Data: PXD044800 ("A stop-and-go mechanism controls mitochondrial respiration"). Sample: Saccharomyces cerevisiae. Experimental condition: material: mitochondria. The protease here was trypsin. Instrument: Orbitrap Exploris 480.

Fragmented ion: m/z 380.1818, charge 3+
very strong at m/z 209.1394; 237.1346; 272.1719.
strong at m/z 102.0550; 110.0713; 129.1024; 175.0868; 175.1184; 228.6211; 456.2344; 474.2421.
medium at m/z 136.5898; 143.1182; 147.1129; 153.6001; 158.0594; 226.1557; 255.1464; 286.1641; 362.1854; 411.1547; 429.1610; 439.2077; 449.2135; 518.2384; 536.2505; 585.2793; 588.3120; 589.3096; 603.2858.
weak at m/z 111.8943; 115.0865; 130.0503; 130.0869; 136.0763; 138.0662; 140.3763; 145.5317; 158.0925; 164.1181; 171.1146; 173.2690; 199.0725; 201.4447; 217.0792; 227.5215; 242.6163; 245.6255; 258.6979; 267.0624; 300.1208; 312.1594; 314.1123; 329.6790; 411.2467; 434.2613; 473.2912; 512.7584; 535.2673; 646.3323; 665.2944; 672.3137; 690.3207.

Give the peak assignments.
y1 = 175.1184 | y2 = 272.1719 | y2++ = 136.5898 | y3 = 474.2421 | y4 = 603.2858 | y5 = 690.3207 | b2 = 237.1346 | b4 = 449.2135 | b5 = 536.2505 | b6 = 665.2944 | y1-NH3 = 158.0925 | y2-NH3 = 255.1464 | y3-H2O = 456.2344 | y4-H2O = 585.2793 | y5-H2O = 672.3137 | b5-H2O = 518.2384 | a2 = 209.1394 | int PDS = 300.1208 | int PDSE = 429.1610 | imm E = 102.0550 | imm H = 110.0713

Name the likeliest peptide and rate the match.
  HVPDSEW(ox)PR, probability 0.90

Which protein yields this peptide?
Cytochrome c oxidase subunit 13, mitochondrial (COX13, P32799), residues 86 to 94.

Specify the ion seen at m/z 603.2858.
m/z 603.2858 is y4: the last 4 residues (EWPR), charge 1+.

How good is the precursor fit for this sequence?
The mass error is +2.8 ppm, as the calculated m/z is 380.1807.